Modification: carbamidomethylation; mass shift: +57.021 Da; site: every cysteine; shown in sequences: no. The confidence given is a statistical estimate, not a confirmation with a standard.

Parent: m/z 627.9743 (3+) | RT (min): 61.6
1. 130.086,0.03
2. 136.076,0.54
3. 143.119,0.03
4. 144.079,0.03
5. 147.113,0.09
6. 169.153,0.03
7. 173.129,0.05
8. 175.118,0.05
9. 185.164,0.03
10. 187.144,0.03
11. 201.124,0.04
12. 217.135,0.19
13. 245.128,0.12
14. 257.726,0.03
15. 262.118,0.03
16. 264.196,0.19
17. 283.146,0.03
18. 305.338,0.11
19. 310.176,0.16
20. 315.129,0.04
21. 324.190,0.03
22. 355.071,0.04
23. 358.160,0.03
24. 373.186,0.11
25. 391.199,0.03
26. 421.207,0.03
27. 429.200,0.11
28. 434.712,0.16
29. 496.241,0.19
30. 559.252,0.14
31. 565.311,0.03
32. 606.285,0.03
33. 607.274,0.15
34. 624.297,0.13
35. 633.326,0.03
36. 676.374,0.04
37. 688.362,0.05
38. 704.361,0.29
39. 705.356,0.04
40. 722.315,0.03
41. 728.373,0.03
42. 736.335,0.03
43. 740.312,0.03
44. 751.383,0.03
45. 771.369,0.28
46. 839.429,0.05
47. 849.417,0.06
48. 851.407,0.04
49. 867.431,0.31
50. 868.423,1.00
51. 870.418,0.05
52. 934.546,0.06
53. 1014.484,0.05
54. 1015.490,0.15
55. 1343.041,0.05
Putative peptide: KFDLEAYFPFQGEYK
Match confidence: secure, 99%
Calculated mass: 1880.8985 Da | Share of listed intensity explained: 79% | Cleavages seen: 10 of 14 | Source protein: serine--tRNA ligase (BJF96_g4712, A0A2J8DV40) | Observed mass: 1880.901 Da
Fragment assignments:
  147.113 y1 +K
  310.176 y2 +Y
  496.241 y4 +GE
  624.297 y5 +Q
  771.369 y6 +F
  868.423 y7 +P
  434.712 y7++
  1015.490 y8 +F
  391.199 b3 +KFD
  633.326 b5 +LE
  704.361 b6 +A
  867.431 b7 +Y
  1014.484 b8 +F
  130.086 y1-NH3
  421.207 y3-H2O
  606.285 y5-H2O
  607.274 y5-NH3
  851.407 y7-NH3
  373.186 b3-H2O
  849.417 b7-H2O
  839.429 a7
  217.135 internal FP-CO
  245.128 internal FP
  315.129 internal QGE
  358.160 internal DLE
  429.200 internal DLEA
  559.252 internal PFQGE
  722.315 internal PFQGEY
  136.076 Y immonium

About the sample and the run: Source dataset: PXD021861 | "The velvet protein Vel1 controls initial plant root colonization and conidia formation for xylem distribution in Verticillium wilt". The biological source of the sample is Verticillium dahliae JR2. Experimental condition: strain: JR2; material: vegetative mycelium; medium: potato dextrose medium; time: 72 h growth; extract: GFP-Trap affinity pull-down eluate. Proteolytic enzyme: trypsin. Fragmentation: HCD; instrument: Q Exactive HF.